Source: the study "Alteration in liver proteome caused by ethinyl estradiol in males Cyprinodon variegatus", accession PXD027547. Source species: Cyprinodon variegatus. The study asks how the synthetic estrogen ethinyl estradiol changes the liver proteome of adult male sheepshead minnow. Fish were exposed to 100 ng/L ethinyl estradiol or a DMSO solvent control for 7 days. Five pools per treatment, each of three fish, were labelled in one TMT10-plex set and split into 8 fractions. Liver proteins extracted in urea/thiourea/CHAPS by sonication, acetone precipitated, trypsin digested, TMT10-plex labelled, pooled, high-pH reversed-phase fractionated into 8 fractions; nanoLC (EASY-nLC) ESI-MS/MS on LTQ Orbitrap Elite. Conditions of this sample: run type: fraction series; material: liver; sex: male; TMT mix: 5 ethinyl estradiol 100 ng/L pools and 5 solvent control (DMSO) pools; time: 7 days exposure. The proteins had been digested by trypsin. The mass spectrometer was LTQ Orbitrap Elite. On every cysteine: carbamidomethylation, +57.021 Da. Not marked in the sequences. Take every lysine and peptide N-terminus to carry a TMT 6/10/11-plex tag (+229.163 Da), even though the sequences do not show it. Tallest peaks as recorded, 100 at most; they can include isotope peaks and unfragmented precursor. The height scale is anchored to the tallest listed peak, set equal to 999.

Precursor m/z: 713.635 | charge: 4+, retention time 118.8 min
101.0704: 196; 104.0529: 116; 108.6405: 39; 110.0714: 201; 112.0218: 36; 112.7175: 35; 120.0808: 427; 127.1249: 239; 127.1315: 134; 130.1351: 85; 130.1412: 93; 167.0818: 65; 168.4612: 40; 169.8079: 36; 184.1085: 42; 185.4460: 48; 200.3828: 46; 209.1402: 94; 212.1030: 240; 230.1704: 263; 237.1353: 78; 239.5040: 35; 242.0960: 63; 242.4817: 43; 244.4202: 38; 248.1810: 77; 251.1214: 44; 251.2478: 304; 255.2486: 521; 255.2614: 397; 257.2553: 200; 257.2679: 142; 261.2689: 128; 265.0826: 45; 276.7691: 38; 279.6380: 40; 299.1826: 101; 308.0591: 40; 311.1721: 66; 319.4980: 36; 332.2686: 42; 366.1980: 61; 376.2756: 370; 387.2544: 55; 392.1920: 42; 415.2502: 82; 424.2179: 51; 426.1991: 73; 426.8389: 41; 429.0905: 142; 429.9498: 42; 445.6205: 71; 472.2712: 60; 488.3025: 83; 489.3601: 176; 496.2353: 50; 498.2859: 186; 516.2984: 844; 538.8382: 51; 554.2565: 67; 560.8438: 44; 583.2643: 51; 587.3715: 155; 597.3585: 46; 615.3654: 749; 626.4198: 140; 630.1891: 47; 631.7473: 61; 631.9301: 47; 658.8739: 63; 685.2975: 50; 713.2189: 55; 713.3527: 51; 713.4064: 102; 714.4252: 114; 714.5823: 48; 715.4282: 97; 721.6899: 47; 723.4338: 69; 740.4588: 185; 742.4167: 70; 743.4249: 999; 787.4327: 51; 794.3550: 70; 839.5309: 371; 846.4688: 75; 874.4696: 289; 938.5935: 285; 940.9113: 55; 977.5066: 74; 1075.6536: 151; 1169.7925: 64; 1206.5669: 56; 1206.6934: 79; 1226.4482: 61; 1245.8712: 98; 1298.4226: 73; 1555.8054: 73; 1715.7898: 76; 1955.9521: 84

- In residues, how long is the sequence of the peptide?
  A total of 22 residues.

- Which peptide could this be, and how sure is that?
  GGATVQMFAPNVDQMHVVNHLK 99%

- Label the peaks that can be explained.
  101.07 imm(Q); 104.05 imm(M); 110.07 imm(H); 120.08 imm(F); 127.12 reporter ion; 127.13 reporter ion; 130.14 reporter ion; 130.14 reporter ion; 184.11 int(PN-CO); 209.14 int(HV-CO); 212.10 int(PN); 230.17 whole tag; 237.14 int(HV); 311.17 int(PNV); 376.28 y(1); 387.25 a(3); 415.25 b(3); 426.20 int(PNVD); 488.30 a(4); 489.36 y(2); 496.24 int(QMHV); 498.29 b(4)-H2O; 516.30 b(4); 554.26 int(PNVDQ); 587.37 a(5); 597.36 b(5)-H2O; 615.37 b(5); 626.42 y(3); 685.30 int(PNVDQM); 715.43 a(6); 723.43 y(4)-NH3; 740.46 y(4); 743.42 b(6); 839.53 y(5); 846.47 a(7); 874.47 b(7); 938.59 y(6); 1075.65 y(7); 1206.69 y(8)